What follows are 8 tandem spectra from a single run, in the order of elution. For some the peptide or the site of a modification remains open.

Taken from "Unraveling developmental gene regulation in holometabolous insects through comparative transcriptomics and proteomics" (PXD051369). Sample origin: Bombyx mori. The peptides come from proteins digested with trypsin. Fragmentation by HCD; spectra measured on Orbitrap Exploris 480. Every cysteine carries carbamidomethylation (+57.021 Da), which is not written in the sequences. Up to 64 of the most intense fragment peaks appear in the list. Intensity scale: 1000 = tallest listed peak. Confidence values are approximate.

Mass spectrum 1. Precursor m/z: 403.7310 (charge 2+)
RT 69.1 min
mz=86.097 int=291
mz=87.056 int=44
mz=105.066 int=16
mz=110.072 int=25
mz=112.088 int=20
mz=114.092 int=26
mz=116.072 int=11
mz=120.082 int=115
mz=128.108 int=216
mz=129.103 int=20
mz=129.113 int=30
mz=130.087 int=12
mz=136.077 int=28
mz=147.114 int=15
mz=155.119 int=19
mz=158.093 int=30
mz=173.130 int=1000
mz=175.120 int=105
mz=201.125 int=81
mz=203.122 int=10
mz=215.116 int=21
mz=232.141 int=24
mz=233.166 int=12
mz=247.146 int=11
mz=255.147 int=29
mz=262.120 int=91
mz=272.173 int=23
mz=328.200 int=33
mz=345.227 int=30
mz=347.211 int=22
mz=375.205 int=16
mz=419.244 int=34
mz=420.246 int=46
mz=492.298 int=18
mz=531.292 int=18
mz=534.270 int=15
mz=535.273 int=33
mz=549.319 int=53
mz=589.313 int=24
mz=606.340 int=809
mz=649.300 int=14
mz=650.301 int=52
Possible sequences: {"SIGGFLGR": "99%"}
Molecular formula: C36H59N11O10
Organism: Bombyx mori
Peaks accounted for:
mz=86.097 int=291 [imm L/I]
mz=87.056 int=44 [none]
mz=105.066 int=16 [none]
mz=110.072 int=25 [none]
mz=112.088 int=20 [imm R-NH3]
mz=114.092 int=26 [none]
mz=116.072 int=11 [none]
mz=120.082 int=115 [imm F]
mz=128.108 int=216 [none]
mz=129.103 int=20 [none]
mz=129.113 int=30 [imm R]
mz=130.087 int=12 [none]
mz=136.077 int=28 [none]
mz=147.114 int=15 [none]
mz=155.119 int=19 [none]
mz=158.093 int=30 [y1-NH3]
mz=173.130 int=1000 [a2]
mz=175.120 int=105 [y1]
mz=201.125 int=81 [b2]
mz=203.122 int=10 [none]
mz=215.116 int=21 [y2-NH3]
mz=232.141 int=24 [y2]
mz=233.166 int=12 [none]
mz=247.146 int=11 [none]
mz=255.147 int=29 [none]
mz=262.120 int=91 [int GGF]
mz=272.173 int=23 [none]
mz=328.200 int=33 [y3-NH3]
mz=345.227 int=30 [y3]
mz=347.211 int=22 [none]
mz=375.205 int=16 [int IGGF]
mz=419.244 int=34 [none]
mz=420.246 int=46 [none]
mz=492.298 int=18 [y4]
mz=531.292 int=18 [none]
mz=534.270 int=15 [none]
mz=535.273 int=33 [none]
mz=549.319 int=53 [y5]
mz=589.313 int=24 [y6-NH3]
mz=606.340 int=809 [y6]
mz=649.300 int=14 [none]
mz=650.301 int=52 [none]

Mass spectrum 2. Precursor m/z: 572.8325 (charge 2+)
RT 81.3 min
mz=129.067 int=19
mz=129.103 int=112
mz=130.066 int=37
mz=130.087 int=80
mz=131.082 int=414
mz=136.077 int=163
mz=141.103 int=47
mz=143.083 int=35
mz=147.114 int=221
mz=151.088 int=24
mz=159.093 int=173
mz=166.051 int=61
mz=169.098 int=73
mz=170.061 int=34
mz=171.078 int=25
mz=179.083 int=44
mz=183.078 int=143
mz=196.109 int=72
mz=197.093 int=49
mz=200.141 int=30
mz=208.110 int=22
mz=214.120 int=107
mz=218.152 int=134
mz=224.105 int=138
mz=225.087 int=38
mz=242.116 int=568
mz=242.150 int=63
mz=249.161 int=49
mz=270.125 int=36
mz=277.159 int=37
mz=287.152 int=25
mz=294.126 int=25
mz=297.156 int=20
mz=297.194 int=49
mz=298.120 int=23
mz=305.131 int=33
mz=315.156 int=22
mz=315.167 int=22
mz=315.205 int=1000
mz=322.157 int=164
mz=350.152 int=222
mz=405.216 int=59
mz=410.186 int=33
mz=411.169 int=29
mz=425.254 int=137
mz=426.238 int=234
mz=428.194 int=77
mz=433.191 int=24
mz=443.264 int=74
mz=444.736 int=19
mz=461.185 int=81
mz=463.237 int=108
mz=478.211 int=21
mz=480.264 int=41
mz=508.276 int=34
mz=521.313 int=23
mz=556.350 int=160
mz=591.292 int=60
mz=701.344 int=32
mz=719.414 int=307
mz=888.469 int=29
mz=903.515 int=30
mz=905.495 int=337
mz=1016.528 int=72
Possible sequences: {"QLTGCAILLR": "40%"}
Peaks accounted for:
mz=129.067 int=19 [none]
mz=129.103 int=112 [none]
mz=130.066 int=37 [none]
mz=130.087 int=80 [none]
mz=131.082 int=414 [none]
mz=136.077 int=163 [none]
mz=141.103 int=47 [none]
mz=143.083 int=35 [none]
mz=147.114 int=221 [none]
mz=151.088 int=24 [none]
mz=159.093 int=173 [none]
mz=166.051 int=61 [none]
mz=169.098 int=73 [none]
mz=170.061 int=34 [none]
mz=171.078 int=25 [none]
mz=179.083 int=44 [none]
mz=183.078 int=143 [none]
mz=196.109 int=72 [none]
mz=197.093 int=49 [none]
mz=200.141 int=30 [none]
mz=208.110 int=22 [none]
mz=214.120 int=107 [none]
mz=218.152 int=134 [none]
mz=224.105 int=138 [none]
mz=225.087 int=38 [none]
mz=242.116 int=568 [none]
mz=242.150 int=63 [b2]
mz=249.161 int=49 [none]
mz=270.125 int=36 [none]
mz=277.159 int=37 [none]
mz=287.152 int=25 [none]
mz=294.126 int=25 [none]
mz=297.156 int=20 [none]
mz=297.194 int=49 [none]
mz=298.120 int=23 [none]
mz=305.131 int=33 [none]
mz=315.156 int=22 [none]
mz=315.167 int=22 [none]
mz=315.205 int=1000 [a3]
mz=322.157 int=164 [none]
mz=350.152 int=222 [none]
mz=405.216 int=59 [none]
mz=410.186 int=33 [none]
mz=411.169 int=29 [none]
mz=425.254 int=137 [none]
mz=426.238 int=234 [none]
mz=428.194 int=77 [none]
mz=433.191 int=24 [none]
mz=443.264 int=74 [none]
mz=444.736 int=19 [none]
mz=461.185 int=81 [none]
mz=463.237 int=108 [none]
mz=478.211 int=21 [none]
mz=480.264 int=41 [none]
mz=508.276 int=34 [none]
mz=521.313 int=23 [none]
mz=556.350 int=160 [none]
mz=591.292 int=60 [none]
mz=701.344 int=32 [none]
mz=719.414 int=307 [none]
mz=888.469 int=29 [none]
mz=903.515 int=30 [y8]
mz=905.495 int=337 [none]
mz=1016.528 int=72 [none]

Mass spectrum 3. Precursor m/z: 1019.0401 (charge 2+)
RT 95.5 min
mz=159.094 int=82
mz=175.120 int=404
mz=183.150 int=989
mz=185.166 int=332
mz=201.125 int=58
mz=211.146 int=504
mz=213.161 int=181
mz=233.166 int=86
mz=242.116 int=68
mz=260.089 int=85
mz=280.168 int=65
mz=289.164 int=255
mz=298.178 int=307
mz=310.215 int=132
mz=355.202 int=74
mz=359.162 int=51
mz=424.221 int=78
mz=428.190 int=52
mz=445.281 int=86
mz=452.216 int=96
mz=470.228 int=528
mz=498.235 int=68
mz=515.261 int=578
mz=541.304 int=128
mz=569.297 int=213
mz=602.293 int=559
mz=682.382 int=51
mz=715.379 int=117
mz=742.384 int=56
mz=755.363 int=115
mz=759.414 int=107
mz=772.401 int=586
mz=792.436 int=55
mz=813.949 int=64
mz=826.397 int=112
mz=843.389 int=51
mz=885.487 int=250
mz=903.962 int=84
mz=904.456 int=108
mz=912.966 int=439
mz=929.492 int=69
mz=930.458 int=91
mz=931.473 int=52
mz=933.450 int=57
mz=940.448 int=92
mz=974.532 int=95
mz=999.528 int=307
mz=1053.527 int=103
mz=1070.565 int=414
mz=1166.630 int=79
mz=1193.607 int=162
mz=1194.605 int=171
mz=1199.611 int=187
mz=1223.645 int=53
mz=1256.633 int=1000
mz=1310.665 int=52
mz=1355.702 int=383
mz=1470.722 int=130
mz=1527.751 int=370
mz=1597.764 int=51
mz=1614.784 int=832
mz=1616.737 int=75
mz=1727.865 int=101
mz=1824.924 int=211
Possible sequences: {"LVPISGDVGEANLGLSPQDR": "99%"}
Molecular formula: C87H145N25O31
Organism: Bombyx mori
Peaks accounted for:
mz=159.094 int=82 [none]
mz=175.120 int=404 [y1]
mz=183.150 int=989 [int PI-CO]
mz=185.166 int=332 [a2]
mz=201.125 int=58 [int IS]
mz=211.146 int=504 [int PI]
mz=213.161 int=181 [b2]
mz=233.166 int=86 [none]
mz=242.116 int=68 [none]
mz=260.089 int=85 [int SGD]
mz=280.168 int=65 [int PIS-H2O]
mz=289.164 int=255 [none]
mz=298.178 int=307 [int PIS]
mz=310.215 int=132 [b3]
mz=355.202 int=74 [int PISG]
mz=359.162 int=51 [int SGDV]
mz=424.221 int=78 [none]
mz=428.190 int=52 [none]
mz=445.281 int=86 [none]
mz=452.216 int=96 [none]
mz=470.228 int=528 [int PISGD]
mz=498.235 int=68 [y4-NH3]
mz=515.261 int=578 [y4]
mz=541.304 int=128 [none]
mz=569.297 int=213 [int PISGDV]
mz=602.293 int=559 [y5]
mz=682.382 int=51 [b7]
mz=715.379 int=117 [y6]
mz=742.384 int=56 [none]
mz=755.363 int=115 [none]
mz=759.414 int=107 [none]
mz=772.401 int=586 [y7]
mz=792.436 int=55 [none]
mz=813.949 int=64 [none]
mz=826.397 int=112 [none]
mz=843.389 int=51 [none]
mz=885.487 int=250 [y8]
mz=903.962 int=84 [y18-H2O++]
mz=904.456 int=108 [y18-NH3++]
mz=912.966 int=439 [y18++]
mz=929.492 int=69 [none]
mz=930.458 int=91 [none]
mz=931.473 int=52 [none]
mz=933.450 int=57 [none]
mz=940.448 int=92 [none]
mz=974.532 int=95 [none]
mz=999.528 int=307 [y9]
mz=1053.527 int=103 [none]
mz=1070.565 int=414 [y10]
mz=1166.630 int=79 [none]
mz=1193.607 int=162 [none]
mz=1194.605 int=171 [none]
mz=1199.611 int=187 [y11]
mz=1223.645 int=53 [none]
mz=1256.633 int=1000 [y12]
mz=1310.665 int=52 [none]
mz=1355.702 int=383 [y13]
mz=1470.722 int=130 [y14]
mz=1527.751 int=370 [y15]
mz=1597.764 int=51 [y16-NH3]
mz=1614.784 int=832 [y16]
mz=1616.737 int=75 [none]
mz=1727.865 int=101 [y17]
mz=1824.924 int=211 [y18]

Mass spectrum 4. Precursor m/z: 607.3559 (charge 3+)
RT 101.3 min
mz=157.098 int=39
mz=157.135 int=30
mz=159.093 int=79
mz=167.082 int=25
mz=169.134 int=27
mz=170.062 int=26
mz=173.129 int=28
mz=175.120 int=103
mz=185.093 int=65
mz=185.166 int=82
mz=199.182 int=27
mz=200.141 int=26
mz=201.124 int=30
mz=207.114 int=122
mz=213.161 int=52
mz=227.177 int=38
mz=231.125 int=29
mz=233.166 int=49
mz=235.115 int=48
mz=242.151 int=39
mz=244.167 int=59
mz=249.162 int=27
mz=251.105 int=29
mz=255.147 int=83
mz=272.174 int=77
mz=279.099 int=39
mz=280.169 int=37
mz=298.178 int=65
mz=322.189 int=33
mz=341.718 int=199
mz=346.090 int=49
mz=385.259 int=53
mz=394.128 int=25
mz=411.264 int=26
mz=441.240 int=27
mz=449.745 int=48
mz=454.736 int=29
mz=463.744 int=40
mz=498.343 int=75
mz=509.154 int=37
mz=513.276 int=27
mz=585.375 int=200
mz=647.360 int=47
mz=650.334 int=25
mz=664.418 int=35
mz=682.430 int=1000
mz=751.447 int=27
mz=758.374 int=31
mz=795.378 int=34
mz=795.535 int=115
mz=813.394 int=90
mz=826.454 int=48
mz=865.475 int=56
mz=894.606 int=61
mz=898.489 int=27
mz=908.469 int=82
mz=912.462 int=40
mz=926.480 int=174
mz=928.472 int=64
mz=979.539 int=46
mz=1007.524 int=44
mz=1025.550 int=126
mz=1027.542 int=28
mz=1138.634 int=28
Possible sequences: {"EKHPSAYIVLPSLLPR": "99%"}
Molecular formula: C85H138N22O22
Organism: Bombyx mori
Peaks accounted for:
mz=157.098 int=39 [int PS-CO]
mz=157.135 int=30 [none]
mz=159.093 int=79 [none]
mz=167.082 int=25 [int PS-H2O]
mz=169.134 int=27 [none]
mz=170.062 int=26 [none]
mz=173.129 int=28 [int SL-CO]
mz=175.120 int=103 [y1]
mz=185.093 int=65 [int PS]
mz=185.166 int=82 [int IV-CO]
mz=199.182 int=27 [int LL-CO]
mz=200.141 int=26 [none]
mz=201.124 int=30 [int SL]
mz=207.114 int=122 [none]
mz=213.161 int=52 [int IV]
mz=227.177 int=38 [int LL]
mz=231.125 int=29 [none]
mz=233.166 int=49 [none]
mz=235.115 int=48 [none]
mz=242.151 int=39 [none]
mz=244.167 int=59 [none]
mz=249.162 int=27 [none]
mz=251.105 int=29 [none]
mz=255.147 int=83 [y2-NH3]
mz=272.174 int=77 [y2]
mz=279.099 int=39 [none]
mz=280.169 int=37 [int LPS-H2O]
mz=298.178 int=65 [int LPS]
mz=322.189 int=33 [none]
mz=341.718 int=199 [y6++]
mz=346.090 int=49 [none]
mz=385.259 int=53 [y3]
mz=394.128 int=25 [none]
mz=411.264 int=26 [int LPSL]
mz=441.240 int=27 [none]
mz=449.745 int=48 [none]
mz=454.736 int=29 [b8-H2O++]
mz=463.744 int=40 [b8++]
mz=498.343 int=75 [y4]
mz=509.154 int=37 [none]
mz=513.276 int=27 [b9++]
mz=585.375 int=200 [y5]
mz=647.360 int=47 [none]
mz=650.334 int=25 [b6]
mz=664.418 int=35 [y6-H2O]
mz=682.430 int=1000 [y6]
mz=751.447 int=27 [none]
mz=758.374 int=31 [none]
mz=795.378 int=34 [b7-H2O]
mz=795.535 int=115 [none]
mz=813.394 int=90 [b7]
mz=826.454 int=48 [none]
mz=865.475 int=56 [none]
mz=894.606 int=61 [none]
mz=898.489 int=27 [a8]
mz=908.469 int=82 [b8-H2O]
mz=912.462 int=40 [none]
mz=926.480 int=174 [b8]
mz=928.472 int=64 [none]
mz=979.539 int=46 [none]
mz=1007.524 int=44 [none]
mz=1025.550 int=126 [b9]
mz=1027.542 int=28 [none]
mz=1138.634 int=28 [b10]

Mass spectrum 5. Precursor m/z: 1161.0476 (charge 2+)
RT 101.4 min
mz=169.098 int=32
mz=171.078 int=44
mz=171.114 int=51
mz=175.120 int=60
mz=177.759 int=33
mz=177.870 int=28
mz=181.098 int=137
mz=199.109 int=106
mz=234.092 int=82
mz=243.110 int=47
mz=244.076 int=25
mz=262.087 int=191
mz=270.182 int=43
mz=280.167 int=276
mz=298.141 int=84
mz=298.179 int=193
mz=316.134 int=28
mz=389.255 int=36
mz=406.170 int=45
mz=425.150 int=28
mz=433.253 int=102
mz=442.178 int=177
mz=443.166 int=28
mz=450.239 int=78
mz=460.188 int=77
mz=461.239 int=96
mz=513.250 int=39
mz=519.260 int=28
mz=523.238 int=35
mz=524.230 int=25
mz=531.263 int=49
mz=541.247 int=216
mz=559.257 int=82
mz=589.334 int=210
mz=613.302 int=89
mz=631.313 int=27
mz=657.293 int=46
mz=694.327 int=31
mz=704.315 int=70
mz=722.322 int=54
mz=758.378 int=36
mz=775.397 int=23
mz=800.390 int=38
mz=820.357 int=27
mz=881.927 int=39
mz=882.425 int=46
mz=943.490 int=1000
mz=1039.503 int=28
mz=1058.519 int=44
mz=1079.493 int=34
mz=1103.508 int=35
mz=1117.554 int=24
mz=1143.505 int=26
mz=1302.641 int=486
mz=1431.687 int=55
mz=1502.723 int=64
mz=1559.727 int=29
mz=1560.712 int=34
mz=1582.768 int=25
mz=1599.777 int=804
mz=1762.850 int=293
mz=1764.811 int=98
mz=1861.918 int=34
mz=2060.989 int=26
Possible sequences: {"CTPTVYPAEPFDPAADAETLR": "99%"}
Molecular formula: C102H153N25O35S
Peaks accounted for:
mz=169.098 int=32 [int PA]
mz=171.078 int=44 [none]
mz=171.114 int=51 [int TP-CO]
mz=175.120 int=60 [y1]
mz=177.759 int=33 [none]
mz=177.870 int=28 [none]
mz=181.098 int=137 [int TP-H2O]
mz=199.109 int=106 [int TP]
mz=234.092 int=82 [a2]
mz=243.110 int=47 [none]
mz=244.076 int=25 [b2-H2O]
mz=262.087 int=191 [b2]
mz=270.182 int=43 [none]
mz=280.167 int=276 [int PTV-H2O]
mz=298.141 int=84 [int PAE]
mz=298.179 int=193 [int PTV]
mz=316.134 int=28 [none]
mz=389.255 int=36 [y3]
mz=406.170 int=45 [none]
mz=425.150 int=28 [none]
mz=433.253 int=102 [none]
mz=442.178 int=177 [b4-H2O]
mz=443.166 int=28 [none]
mz=450.239 int=78 [none]
mz=460.188 int=77 [b4]
mz=461.239 int=96 [int PTVY]
mz=513.250 int=39 [none]
mz=519.260 int=28 [none]
mz=523.238 int=35 [none]
mz=524.230 int=25 [none]
mz=531.263 int=49 [a5]
mz=541.247 int=216 [b5-H2O]
mz=559.257 int=82 [b5]
mz=589.334 int=210 [y5]
mz=613.302 int=89 [none]
mz=631.313 int=27 [none]
mz=657.293 int=46 [int PAEPFD]
mz=694.327 int=31 [a6]
mz=704.315 int=70 [b6-H2O]
mz=722.322 int=54 [b6]
mz=758.378 int=36 [y7-NH3]
mz=775.397 int=23 [y7]
mz=800.390 int=38 [y15++]
mz=820.357 int=27 [none]
mz=881.927 int=39 [y16++]
mz=882.425 int=46 [y16++ isotope]
mz=943.490 int=1000 [y9]
mz=1039.503 int=28 [none]
mz=1058.519 int=44 [y10]
mz=1079.493 int=34 [none]
mz=1103.508 int=35 [none]
mz=1117.554 int=24 [none]
mz=1143.505 int=26 [none]
mz=1302.641 int=486 [y12]
mz=1431.687 int=55 [y13]
mz=1502.723 int=64 [y14]
mz=1559.727 int=29 [none]
mz=1560.712 int=34 [none]
mz=1582.768 int=25 [none]
mz=1599.777 int=804 [y15]
mz=1762.850 int=293 [y16]
mz=1764.811 int=98 [none]
mz=1861.918 int=34 [y17]
mz=2060.989 int=26 [none]

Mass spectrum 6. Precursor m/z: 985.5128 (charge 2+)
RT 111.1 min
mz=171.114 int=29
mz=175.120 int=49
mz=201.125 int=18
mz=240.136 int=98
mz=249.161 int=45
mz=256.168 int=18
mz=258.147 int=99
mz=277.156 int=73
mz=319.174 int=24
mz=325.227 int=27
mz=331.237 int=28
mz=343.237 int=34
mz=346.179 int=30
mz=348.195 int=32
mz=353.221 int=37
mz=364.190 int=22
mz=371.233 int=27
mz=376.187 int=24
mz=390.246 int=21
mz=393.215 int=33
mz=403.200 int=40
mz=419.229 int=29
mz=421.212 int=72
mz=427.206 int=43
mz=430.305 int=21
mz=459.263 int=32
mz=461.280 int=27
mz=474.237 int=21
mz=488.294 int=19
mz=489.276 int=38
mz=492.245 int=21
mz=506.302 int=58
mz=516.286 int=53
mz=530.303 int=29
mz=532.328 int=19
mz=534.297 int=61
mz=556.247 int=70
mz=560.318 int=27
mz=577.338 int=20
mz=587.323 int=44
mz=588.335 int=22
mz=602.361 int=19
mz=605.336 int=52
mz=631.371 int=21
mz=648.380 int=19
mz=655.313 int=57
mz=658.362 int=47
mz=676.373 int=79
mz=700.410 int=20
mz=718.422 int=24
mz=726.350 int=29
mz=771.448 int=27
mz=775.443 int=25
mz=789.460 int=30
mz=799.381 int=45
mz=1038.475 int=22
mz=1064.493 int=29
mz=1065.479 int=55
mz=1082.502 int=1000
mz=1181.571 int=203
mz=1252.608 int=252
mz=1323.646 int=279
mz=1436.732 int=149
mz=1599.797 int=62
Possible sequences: {"IGSLYLAAVPGEFTTMSGR": "99%"}
Molecular formula: C88H140N22O27S
Peaks accounted for:
mz=171.114 int=29 [b2]
mz=175.120 int=49 [y1]
mz=201.125 int=18 [int SL]
mz=240.136 int=98 [b3-H2O]
mz=249.161 int=45 [int LY-CO]
mz=256.168 int=18 [int LAA]
mz=258.147 int=99 [b3]
mz=277.156 int=73 [int LY]
mz=319.174 int=24 [y3]
mz=325.227 int=27 [none]
mz=331.237 int=28 [none]
mz=343.237 int=34 [a4]
mz=346.179 int=30 [int SLY-H2O]
mz=348.195 int=32 [int YLA]
mz=353.221 int=37 [b4-H2O]
mz=364.190 int=22 [int SLY]
mz=371.233 int=27 [b4]
mz=376.187 int=24 [none]
mz=390.246 int=21 [none]
mz=393.215 int=33 [none]
mz=403.200 int=40 [none]
mz=419.229 int=29 [int YLAA]
mz=421.212 int=72 [int GSLY]
mz=427.206 int=43 [none]
mz=430.305 int=21 [none]
mz=459.263 int=32 [none]
mz=461.280 int=27 [int LYLA]
mz=474.237 int=21 [none]
mz=488.294 int=19 [none]
mz=489.276 int=38 [none]
mz=492.245 int=21 [none]
mz=506.302 int=58 [a5]
mz=516.286 int=53 [b5-H2O]
mz=530.303 int=29 [none]
mz=532.328 int=19 [none]
mz=534.297 int=61 [b5]
mz=556.247 int=70 [none]
mz=560.318 int=27 [none]
mz=577.338 int=20 [none]
mz=587.323 int=44 [none]
mz=588.335 int=22 [none]
mz=602.361 int=19 [none]
mz=605.336 int=52 [none]
mz=631.371 int=21 [none]
mz=648.380 int=19 [none]
mz=655.313 int=57 [none]
mz=658.362 int=47 [none]
mz=676.373 int=79 [none]
mz=700.410 int=20 [b7-H2O]
mz=718.422 int=24 [b7]
mz=726.350 int=29 [none]
mz=771.448 int=27 [b8-H2O]
mz=775.443 int=25 [none]
mz=789.460 int=30 [b8]
mz=799.381 int=45 [y7]
mz=1038.475 int=22 [none]
mz=1064.493 int=29 [y10-H2O]
mz=1065.479 int=55 [y10-NH3]
mz=1082.502 int=1000 [y10]
mz=1181.571 int=203 [y11]
mz=1252.608 int=252 [y12]
mz=1323.646 int=279 [y13]
mz=1436.732 int=149 [y14]
mz=1599.797 int=62 [y15]

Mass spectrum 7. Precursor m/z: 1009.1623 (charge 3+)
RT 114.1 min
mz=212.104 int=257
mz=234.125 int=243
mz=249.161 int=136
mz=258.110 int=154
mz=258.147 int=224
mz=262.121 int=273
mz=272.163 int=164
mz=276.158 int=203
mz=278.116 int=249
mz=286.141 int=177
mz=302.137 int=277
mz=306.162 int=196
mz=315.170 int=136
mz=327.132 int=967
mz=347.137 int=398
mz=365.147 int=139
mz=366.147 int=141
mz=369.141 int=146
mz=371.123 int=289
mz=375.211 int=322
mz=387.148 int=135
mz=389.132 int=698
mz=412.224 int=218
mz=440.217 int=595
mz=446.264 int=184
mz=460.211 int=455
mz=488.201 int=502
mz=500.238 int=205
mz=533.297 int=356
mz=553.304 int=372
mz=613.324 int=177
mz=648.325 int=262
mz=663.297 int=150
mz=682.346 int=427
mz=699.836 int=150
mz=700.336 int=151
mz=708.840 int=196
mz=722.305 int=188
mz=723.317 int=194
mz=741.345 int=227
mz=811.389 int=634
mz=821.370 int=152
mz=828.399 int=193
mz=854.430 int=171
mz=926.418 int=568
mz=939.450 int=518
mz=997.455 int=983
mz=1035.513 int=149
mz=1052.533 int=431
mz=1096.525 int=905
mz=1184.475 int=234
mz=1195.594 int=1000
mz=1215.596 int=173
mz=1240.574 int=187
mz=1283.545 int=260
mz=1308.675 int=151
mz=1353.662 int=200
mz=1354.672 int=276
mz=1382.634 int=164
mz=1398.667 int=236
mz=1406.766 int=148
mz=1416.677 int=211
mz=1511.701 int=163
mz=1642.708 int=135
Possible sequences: {"SDVPNDILEEQLYNSIVVADYDSAVEK": "99%"}
Molecular formula: C132H205N31O50
Peaks accounted for:
mz=212.104 int=257 [none]
mz=234.125 int=243 [none]
mz=249.161 int=136 [none]
mz=258.110 int=154 [none]
mz=258.147 int=224 [y2-H2O]
mz=262.121 int=273 [none]
mz=272.163 int=164 [none]
mz=276.158 int=203 [y2]
mz=278.116 int=249 [none]
mz=286.141 int=177 [int VAD]
mz=302.137 int=277 [b3]
mz=306.162 int=196 [none]
mz=315.170 int=136 [int NSI]
mz=327.132 int=967 [int PND]
mz=347.137 int=398 [int YNS-H2O]
mz=365.147 int=139 [int YNS]
mz=366.147 int=141 [none]
mz=369.141 int=146 [none]
mz=371.123 int=289 [none]
mz=375.211 int=322 [none]
mz=387.148 int=135 [none]
mz=389.132 int=698 [none]
mz=412.224 int=218 [none]
mz=440.217 int=595 [int PNDI]
mz=446.264 int=184 [y4]
mz=460.211 int=455 [none]
mz=488.201 int=502 [none]
mz=500.238 int=205 [int LEEQ]
mz=533.297 int=356 [y5]
mz=553.304 int=372 [int PNDIL]
mz=613.324 int=177 [none]
mz=648.325 int=262 [y6]
mz=663.297 int=150 [none]
mz=682.346 int=427 [int PNDILE]
mz=699.836 int=150 [none]
mz=700.336 int=151 [none]
mz=708.840 int=196 [none]
mz=722.305 int=188 [none]
mz=723.317 int=194 [none]
mz=741.345 int=227 [b7]
mz=811.389 int=634 [y7]
mz=821.370 int=152 [none]
mz=828.399 int=193 [y15-NH3++]
mz=854.430 int=171 [b8]
mz=926.418 int=568 [y8]
mz=939.450 int=518 [none]
mz=997.455 int=983 [y9]
mz=1035.513 int=149 [none]
mz=1052.533 int=431 [none]
mz=1096.525 int=905 [y10]
mz=1184.475 int=234 [none]
mz=1195.594 int=1000 [y11]
mz=1215.596 int=173 [none]
mz=1240.574 int=187 [b11]
mz=1283.545 int=260 [none]
mz=1308.675 int=151 [y12]
mz=1353.662 int=200 [b12]
mz=1354.672 int=276 [b12 isotope]
mz=1382.634 int=164 [none]
mz=1398.667 int=236 [none]
mz=1406.766 int=148 [none]
mz=1416.677 int=211 [none]
mz=1511.701 int=163 [none]
mz=1642.708 int=135 [none]

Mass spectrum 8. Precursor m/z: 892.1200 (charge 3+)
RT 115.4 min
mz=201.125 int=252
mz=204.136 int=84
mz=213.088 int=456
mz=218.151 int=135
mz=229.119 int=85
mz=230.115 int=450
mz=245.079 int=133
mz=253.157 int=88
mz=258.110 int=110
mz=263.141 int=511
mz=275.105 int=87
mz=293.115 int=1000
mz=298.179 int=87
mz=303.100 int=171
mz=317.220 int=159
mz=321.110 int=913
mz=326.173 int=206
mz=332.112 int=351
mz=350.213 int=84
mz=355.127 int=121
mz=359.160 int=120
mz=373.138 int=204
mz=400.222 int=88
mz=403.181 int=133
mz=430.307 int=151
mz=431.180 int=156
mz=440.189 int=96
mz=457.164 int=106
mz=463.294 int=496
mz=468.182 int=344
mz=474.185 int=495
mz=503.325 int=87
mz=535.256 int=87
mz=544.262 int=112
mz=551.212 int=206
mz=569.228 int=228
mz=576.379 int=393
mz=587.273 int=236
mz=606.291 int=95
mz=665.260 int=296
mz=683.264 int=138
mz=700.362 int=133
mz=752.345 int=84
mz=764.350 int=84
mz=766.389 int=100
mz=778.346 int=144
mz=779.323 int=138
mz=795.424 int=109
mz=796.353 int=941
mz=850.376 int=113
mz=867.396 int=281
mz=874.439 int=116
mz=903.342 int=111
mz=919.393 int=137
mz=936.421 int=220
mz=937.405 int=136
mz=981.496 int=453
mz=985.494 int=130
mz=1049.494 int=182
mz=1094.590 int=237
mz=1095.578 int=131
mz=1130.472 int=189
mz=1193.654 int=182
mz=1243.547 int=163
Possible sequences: {"TDDVLAEQLYM(ox)SVVIGEYETAIAK": "90%"}
Molecular formula: C118H188N26O42S
Peaks accounted for:
mz=201.125 int=252 [y2-NH3]
mz=204.136 int=84 [none]
mz=213.088 int=456 [none]
mz=218.151 int=135 [y2]
mz=229.119 int=85 [none]
mz=230.115 int=450 [none]
mz=245.079 int=133 [none]
mz=253.157 int=88 [none]
mz=258.110 int=110 [none]
mz=263.141 int=511 [none]
mz=275.105 int=87 [none]
mz=293.115 int=1000 [none]
mz=298.179 int=87 [none]
mz=303.100 int=171 [none]
mz=317.220 int=159 [none]
mz=321.110 int=913 [none]
mz=326.173 int=206 [none]
mz=332.112 int=351 [b3]
mz=350.213 int=84 [none]
mz=355.127 int=121 [none]
mz=359.160 int=120 [none]
mz=373.138 int=204 [none]
mz=400.222 int=88 [none]
mz=403.181 int=133 [none]
mz=430.307 int=151 [none]
mz=431.180 int=156 [b4]
mz=440.189 int=96 [none]
mz=457.164 int=106 [none]
mz=463.294 int=496 [none]
mz=468.182 int=344 [none]
mz=474.185 int=495 [none]
mz=503.325 int=87 [y5]
mz=535.256 int=87 [none]
mz=544.262 int=112 [b5]
mz=551.212 int=206 [none]
mz=569.228 int=228 [none]
mz=576.379 int=393 [none]
mz=587.273 int=236 [none]
mz=606.291 int=95 [none]
mz=665.260 int=296 [none]
mz=683.264 int=138 [none]
mz=700.362 int=133 [none]
mz=752.345 int=84 [none]
mz=764.350 int=84 [none]
mz=766.389 int=100 [none]
mz=778.346 int=144 [none]
mz=779.323 int=138 [none]
mz=795.424 int=109 [y7]
mz=796.353 int=941 [none]
mz=850.376 int=113 [none]
mz=867.396 int=281 [none]
mz=874.439 int=116 [none]
mz=903.342 int=111 [none]
mz=919.393 int=137 [none]
mz=936.421 int=220 [none]
mz=937.405 int=136 [none]
mz=981.496 int=453 [y9]
mz=985.494 int=130 [b9]
mz=1049.494 int=182 [none]
mz=1094.590 int=237 [y10]
mz=1095.578 int=131 [none]
mz=1130.472 int=189 [none]
mz=1193.654 int=182 [y11]
mz=1243.547 int=163 [none]